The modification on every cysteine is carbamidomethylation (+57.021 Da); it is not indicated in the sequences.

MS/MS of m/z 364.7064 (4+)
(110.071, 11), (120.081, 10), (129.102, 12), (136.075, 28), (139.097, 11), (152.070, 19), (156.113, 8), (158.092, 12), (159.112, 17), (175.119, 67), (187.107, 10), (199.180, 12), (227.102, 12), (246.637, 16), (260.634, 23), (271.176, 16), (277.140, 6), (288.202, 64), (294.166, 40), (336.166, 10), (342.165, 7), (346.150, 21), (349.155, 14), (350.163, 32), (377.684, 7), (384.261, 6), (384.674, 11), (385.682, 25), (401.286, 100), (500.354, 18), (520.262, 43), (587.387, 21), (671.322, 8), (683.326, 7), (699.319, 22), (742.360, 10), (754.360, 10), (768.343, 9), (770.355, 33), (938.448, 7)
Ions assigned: nothing assigned
Likeliest peptide: none found
Observed mass: 1454.796 Da

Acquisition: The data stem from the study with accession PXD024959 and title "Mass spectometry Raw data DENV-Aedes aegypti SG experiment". Organisms in this study: Aedes aegypti and Dengue virus. The digestion used trypsin.